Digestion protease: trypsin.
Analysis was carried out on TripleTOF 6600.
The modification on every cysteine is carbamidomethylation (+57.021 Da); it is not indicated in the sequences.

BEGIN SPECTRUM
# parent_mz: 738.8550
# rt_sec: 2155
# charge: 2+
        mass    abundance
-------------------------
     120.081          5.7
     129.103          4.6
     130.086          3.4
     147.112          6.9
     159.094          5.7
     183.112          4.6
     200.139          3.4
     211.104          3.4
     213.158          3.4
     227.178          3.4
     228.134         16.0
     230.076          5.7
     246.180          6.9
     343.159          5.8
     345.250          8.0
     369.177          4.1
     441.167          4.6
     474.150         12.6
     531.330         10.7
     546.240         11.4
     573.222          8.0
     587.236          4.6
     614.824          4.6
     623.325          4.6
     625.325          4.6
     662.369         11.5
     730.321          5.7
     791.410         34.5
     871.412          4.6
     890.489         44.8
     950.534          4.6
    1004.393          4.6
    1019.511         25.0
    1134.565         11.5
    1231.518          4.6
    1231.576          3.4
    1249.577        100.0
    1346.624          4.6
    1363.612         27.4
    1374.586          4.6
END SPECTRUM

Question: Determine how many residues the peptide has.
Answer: 12 amino acid residues.

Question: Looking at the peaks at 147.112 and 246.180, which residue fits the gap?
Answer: gap=99.068; residue=valine (V); residue mass=99.068

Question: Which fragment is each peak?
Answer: 129.103 = y1-H2O, 130.086 = y1-NH3, 147.112 = y1, 159.094 = Imm-W, 200.139 = a2, 211.104 = b2-NH3, 228.134 = b2, 230.076 = internal ND, 246.180 = y2, 343.159 = b3, 345.250 = y3, 441.167 = b4-NH3, 474.150 = internal NDDE, 531.330 = y4, 546.240 = internal VEMW, 587.236 = b5, 662.369 = y5, 791.410 = y6, 890.489 = y7, 1019.511 = y8, 1134.565 = y9, 1231.518 = b10, 1231.576 = y10-H2O, 1249.577 = y10, 1363.612 = y11

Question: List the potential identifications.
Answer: INDDEVEMWVVK
Confidence: high, 99%